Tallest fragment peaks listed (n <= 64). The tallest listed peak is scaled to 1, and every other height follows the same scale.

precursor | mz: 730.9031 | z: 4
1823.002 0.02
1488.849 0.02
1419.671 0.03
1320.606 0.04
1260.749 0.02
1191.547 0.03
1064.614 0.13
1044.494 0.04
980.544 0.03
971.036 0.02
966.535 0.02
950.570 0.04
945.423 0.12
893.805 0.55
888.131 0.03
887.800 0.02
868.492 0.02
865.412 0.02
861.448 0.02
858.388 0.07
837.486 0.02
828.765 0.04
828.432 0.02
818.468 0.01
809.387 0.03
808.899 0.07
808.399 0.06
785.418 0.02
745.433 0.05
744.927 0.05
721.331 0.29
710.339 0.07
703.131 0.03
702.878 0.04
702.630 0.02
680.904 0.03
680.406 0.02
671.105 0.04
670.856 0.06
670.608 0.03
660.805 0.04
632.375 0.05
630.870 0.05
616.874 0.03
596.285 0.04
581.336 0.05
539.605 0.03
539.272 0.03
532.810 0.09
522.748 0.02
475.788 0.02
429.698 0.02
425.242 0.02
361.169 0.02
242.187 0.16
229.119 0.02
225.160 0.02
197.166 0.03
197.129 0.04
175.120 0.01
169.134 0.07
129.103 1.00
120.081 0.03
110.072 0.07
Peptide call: LKPVELRELLNPVVEFVSHPSTTC(+57.02)R
P(correct): 0.99
Next best: n/a
Formula: C130H214N36O38S
Precursor error: +6.6 ppm
Intensity explained: 55%
Bond coverage: 15 of 24
From protein: DNA-dependent protein kinase catalytic subunit (PRKDC, P78527)
Protein positions: 2446-2470
Species: Homo sapiens
Matched peaks: {"H immonium": 110.072, "F immonium": 120.081, "internal PV-CO": 169.134, "y1": 175.120, "internal PV": 197.129, "b2-NH3": 225.160, "internal VE": 229.119, "b2": 242.187, "y6++": 361.169, "internal PVVE": 425.242, "y7++": 429.698, "y9++": 522.748, "y14+++": 539.272, "y14+++ isotope": 539.605, "y10++": 596.285, "y11++": 660.805, "y23++++": 670.608, "y23++++ isotope": 670.856, "y23++++ 2nd isotope": 671.105, "y24++++": 702.630, "y24++++ isotope": 702.878, "y24++++ 2nd isotope": 703.131, "y12++": 710.339, "y6": 721.331, "y20+++": 785.418, "y14++": 808.399, "y14++ isotope": 808.899, "y21+++": 828.432, "y21+++ isotope": 828.765, "y7": 858.388, "y22+++": 861.448, "y15++": 865.412, "y23+++": 893.805, "y8": 945.423, "y9": 1044.494, "y10": 1191.547, "y11": 1320.606, "y12": 1419.671}

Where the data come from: Derived from Homo sapiens. Sample conditions: extract: whole proteome; method: triplex SILAC (light/medium/heavy), basic reversed-phase fractionation, Q Exactive; silac mix: light DMSO, medium lenalidomide 1 uM, heavy lenalidomide 10 uM; fraction: 12. Protein cleavage by trypsin. Ion dissociation was performed by HCD.